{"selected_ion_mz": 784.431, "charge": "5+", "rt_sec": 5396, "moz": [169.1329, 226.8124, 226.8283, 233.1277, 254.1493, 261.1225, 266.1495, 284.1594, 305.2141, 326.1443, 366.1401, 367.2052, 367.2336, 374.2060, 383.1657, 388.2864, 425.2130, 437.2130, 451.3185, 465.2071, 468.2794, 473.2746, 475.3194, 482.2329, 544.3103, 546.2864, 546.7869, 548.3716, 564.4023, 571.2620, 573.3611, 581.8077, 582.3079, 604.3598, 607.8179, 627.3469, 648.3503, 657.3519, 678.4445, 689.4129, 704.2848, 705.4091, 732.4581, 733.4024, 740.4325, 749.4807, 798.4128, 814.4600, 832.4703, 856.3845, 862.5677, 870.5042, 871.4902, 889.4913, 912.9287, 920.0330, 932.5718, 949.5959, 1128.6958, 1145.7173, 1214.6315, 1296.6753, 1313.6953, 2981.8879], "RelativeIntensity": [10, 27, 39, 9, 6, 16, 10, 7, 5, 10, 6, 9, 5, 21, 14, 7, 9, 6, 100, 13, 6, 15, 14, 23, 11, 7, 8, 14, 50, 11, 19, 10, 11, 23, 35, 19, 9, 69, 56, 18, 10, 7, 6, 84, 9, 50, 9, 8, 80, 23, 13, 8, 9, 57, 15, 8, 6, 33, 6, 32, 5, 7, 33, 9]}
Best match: (+304.21)-GIEEVGPNNVPYIVATITSNSAGGQPVSLANLK(+304.21) [0.90]
PTMs: a TMTpro tag on the N-terminus and a TMTpro tag on K33
Molecular formula: C161[13C]14H287N41[15N]4O55
Theoretical neutral mass: 3917.1395 Da
Share of listed intensity explained: 65%
Bonds covered: 14 of 32
Ions assigned:
m/z 233.13: int. PY-CO
m/z 254.15: int. VGP
m/z 261.12: int. PY
m/z 266.15: int. PVS-H2O
m/z 284.16: int. PVS
m/z 305.21: tag ion
m/z 326.14: int. PNN
m/z 374.21: int. PYI
m/z 383.17: int. GPNN
m/z 425.21: int. PNNV
m/z 451.32: y1
m/z 468.28: int. PVSLA
m/z 473.27: int. VPYI
m/z 475.32: b2
m/z 544.31: int. PYIVA
m/z 564.40: y2
m/z 573.36: y8^2
m/z 604.36: b3
m/z 678.44: y3
m/z 705.41: a4
m/z 732.46: y4-NH3
m/z 733.40: b4
m/z 749.48: y4
m/z 814.46: b5-H2O
m/z 832.47: b5
m/z 862.57: y5
m/z 889.49: b6
m/z 932.57: y6-NH3
m/z 949.60: y6
m/z 1128.70: y8-NH3
m/z 1145.72: y8
m/z 1214.63: b9
m/z 1296.68: b10-NH3
m/z 1313.70: b10

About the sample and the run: Digestion protease: trypsin. Measured on Orbitrap Fusion Lumos.